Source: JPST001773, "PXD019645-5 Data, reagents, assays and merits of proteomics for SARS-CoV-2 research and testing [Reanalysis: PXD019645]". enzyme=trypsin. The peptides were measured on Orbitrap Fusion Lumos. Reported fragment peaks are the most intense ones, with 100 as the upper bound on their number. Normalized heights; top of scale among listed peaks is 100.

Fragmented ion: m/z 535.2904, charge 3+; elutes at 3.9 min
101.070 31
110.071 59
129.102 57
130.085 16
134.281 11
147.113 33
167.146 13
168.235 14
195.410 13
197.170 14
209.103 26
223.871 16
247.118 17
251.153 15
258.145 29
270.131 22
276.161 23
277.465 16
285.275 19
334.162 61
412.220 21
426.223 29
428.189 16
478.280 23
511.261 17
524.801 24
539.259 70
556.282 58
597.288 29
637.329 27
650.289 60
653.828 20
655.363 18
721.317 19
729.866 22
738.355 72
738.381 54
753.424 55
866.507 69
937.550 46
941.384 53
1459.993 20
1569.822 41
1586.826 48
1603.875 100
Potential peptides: {"KGSEHQAIVQHLEK": 0.90}
Elemental formula: C69H114N22O22
Precursor mass error: +1.0 ppm
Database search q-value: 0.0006
Assigned peaks: immonium Q (101.070); immonium H (110.071); y1-H2O (129.102); y1-NH3 (130.085); y1 (147.113); y2-H2O (258.145); b5²⁺ (270.131); b6²⁺ (334.162); b8²⁺ (426.223); internal-IVQH (478.280); a5 (511.261); y9-NH3²⁺ (524.801); b5 (539.259); y5-NH3 (637.329); b6-NH3 (650.289); b7-NH3 (721.317); y13-NH3²⁺ (729.866); b7 (738.355); y13²⁺ (738.381); y6 (753.424); y7 (866.507); y8 (937.550)